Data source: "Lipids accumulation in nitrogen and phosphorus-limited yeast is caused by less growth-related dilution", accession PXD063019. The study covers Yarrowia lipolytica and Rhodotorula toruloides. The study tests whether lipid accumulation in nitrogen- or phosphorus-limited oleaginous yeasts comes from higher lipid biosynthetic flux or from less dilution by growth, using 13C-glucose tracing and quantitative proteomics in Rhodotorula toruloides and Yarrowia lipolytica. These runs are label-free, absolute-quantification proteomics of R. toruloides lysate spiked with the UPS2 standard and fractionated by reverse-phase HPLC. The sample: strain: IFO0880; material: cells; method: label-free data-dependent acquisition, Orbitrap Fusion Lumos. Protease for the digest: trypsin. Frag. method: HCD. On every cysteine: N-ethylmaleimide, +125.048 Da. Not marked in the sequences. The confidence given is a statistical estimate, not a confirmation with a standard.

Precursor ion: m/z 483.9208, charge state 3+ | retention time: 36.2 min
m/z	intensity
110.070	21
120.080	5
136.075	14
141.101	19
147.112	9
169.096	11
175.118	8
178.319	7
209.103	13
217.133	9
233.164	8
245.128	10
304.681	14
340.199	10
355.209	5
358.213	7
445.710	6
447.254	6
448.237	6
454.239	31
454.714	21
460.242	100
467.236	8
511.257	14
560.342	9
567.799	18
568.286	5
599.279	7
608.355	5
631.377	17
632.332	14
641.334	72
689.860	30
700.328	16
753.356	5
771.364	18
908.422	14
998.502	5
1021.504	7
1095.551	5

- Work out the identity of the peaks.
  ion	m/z
H immonium	110.070
F immonium	120.080
a2	141.101
y1	147.112
b2	169.096
int HA	209.103
int PF-CO	217.133
int PF	245.128
b6^2	340.199
y3	355.209
int PFI	358.213
y8-H2O^2	445.710
y8^2	454.714
y12^3	460.242
y9^2	511.257
y10^2	567.799
y5	599.279
int PFIIH	608.355
y11-H2O^2	632.332
y11^2	641.334
y12^2	689.860
y6	700.328
y7-H2O	753.356
y7	771.364
y8	908.422
y9	1021.504
b10	1095.551

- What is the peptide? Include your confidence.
  APFIIHATDEAHK 99%